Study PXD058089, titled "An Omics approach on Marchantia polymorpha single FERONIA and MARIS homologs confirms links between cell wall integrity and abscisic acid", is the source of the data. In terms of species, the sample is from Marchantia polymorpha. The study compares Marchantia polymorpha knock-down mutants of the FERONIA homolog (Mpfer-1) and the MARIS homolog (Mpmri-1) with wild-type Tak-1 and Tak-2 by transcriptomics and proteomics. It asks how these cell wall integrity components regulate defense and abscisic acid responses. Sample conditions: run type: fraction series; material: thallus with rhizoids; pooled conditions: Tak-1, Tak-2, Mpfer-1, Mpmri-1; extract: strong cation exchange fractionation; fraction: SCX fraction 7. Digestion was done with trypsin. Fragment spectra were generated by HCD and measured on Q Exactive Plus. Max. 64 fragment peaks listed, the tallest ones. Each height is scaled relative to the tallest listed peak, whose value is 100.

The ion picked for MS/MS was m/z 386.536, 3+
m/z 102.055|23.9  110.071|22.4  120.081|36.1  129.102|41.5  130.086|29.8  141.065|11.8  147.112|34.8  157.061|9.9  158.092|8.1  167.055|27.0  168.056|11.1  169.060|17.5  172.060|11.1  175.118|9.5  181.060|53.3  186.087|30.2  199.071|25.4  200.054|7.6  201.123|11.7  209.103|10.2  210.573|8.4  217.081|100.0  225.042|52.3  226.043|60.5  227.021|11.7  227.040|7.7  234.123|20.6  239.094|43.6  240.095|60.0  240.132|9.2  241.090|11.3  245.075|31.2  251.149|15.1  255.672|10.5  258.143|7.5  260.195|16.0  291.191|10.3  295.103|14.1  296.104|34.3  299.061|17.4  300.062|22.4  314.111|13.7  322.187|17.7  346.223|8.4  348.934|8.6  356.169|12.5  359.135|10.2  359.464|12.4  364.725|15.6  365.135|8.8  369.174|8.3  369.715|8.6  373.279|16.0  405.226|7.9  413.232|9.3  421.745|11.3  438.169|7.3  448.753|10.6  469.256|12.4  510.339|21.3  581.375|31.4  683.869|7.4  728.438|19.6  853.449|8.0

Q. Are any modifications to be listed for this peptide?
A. No, none to report.

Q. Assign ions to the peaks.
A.
mz,ion
102.055,immonium E
110.071,immonium H
120.081,immonium F
129.102,y1-H2O+
130.086,y1-NH3+
147.112,y1+
217.081,a2+
245.075,b2+
255.672,y4++
260.195,y2+
291.191,y5++
322.187,AHL internal
356.169,FAH internal
364.725,y6++
373.279,y3+
413.232,y7-NH3++
421.745,y7++
448.753,y8-NH3++
469.256,FAHL internal
510.339,y4+
581.375,y5+
728.438,y6+

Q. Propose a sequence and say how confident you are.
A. DEANFAHLLK, 99%

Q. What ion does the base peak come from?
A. The annotation at m/z 217.081 is a2+, which stands for the first 2 residues (DE), charge 1+, minus CO.

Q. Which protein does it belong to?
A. SAC domain-containing protein (Mp_1g01680, A0AAF6AKG3), residues 136 to 145.